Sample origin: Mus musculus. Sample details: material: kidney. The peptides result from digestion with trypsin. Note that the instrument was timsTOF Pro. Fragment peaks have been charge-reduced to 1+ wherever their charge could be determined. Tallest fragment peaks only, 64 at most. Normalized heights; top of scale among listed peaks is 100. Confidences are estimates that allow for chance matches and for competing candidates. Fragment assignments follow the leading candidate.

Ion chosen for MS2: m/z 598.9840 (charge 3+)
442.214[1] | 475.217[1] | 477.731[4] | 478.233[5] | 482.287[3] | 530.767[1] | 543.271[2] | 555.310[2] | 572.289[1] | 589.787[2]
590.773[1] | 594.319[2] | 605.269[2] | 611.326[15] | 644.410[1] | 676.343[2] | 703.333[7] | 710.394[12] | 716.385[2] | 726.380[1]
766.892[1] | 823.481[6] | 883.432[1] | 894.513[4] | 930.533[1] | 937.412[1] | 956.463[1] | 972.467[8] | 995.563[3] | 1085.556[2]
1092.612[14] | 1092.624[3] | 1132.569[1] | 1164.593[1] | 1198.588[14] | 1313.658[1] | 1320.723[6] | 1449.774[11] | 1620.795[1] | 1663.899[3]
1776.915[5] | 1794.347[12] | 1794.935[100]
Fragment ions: 482.287 (y(4)+) | 611.326 (y(5)+ +E) | 710.394 (y(6)+ +V) | 823.481 (y(7)+ +L) | 894.513 (y(8)+ +A) | 995.563 (y(9)+ +T) | 1092.612 (y(10)+ +P) | 1320.723 (y(12)+ +EV) | 1449.774 (y(13)+ +E) | 1663.899 (y(14)+ +K[hydroxyisobutyryl]) | 475.217 (b(3)+ +MK[hydroxyisobutyryl]E) | 703.333 (b(5)+ +EV) | 972.467 (b(8)+ +PTA) | 1085.556 (b(9)+ +L) | 1313.658 (b(11)+ +VE) | 716.385 (y(13)-H2O++) | 883.432 (b(7)-H2O+) | 442.214 (b(7)-H2O++) | 477.731 (b(8)-H2O++) | 1794.935 (prec+) | 572.289 (internal K[hydroxyisobutyryl]EEV) | 478.233 (b(8)-H2O++ iso1)
Peptide matches:
1. MK[hydroxyisobutyryl]EEVPTALVEAHVR [50%]
2. something unlisted [50%]